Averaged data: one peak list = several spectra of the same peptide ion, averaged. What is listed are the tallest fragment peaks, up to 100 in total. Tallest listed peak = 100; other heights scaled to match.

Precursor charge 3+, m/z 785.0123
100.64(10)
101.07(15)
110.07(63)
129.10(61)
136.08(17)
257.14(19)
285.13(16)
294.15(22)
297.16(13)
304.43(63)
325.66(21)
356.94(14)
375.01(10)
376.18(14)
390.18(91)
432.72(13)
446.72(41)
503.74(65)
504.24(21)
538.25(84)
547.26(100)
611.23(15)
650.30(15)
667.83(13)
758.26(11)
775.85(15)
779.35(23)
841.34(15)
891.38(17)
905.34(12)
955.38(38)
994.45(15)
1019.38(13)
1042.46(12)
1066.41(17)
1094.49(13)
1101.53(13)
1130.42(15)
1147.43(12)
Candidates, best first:
* HFIDHEINSIQNFM[+15.9949]SDDM[+15.9949]K | 99%
Theoretical neutral mass: 2352.0151 Da | Explained intensity: 77% | Species: Escherichia coli | Residues whose order the peaks leave open: H1-F2, I3-H5, S15-D17, M18-K19
Peaks accounted for:
Imm-Q: 101.07
Imm-H: 110.07
y1-H2O+: 129.10
a2+: 257.14
b2+: 285.13
y2+: 294.15
b5++: 325.66
internal FID: 376.18
b6++: 390.18
b7++: 446.72
b8++: 503.74
b8++ 13C: 504.24
b9-H2O++: 538.25
b9++: 547.26
y5+: 611.23
b5+: 650.30
b11++: 667.83
y6+: 758.26
b6+: 779.35
y7-CH4SO+: 841.34
y7+: 905.34
y8-CH4SO+: 955.38
y8+: 1019.38
y9-NH3+: 1130.42
y9+: 1147.43

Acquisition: Organism(s): Escherichia coli. Method used for fragmentation: HCD.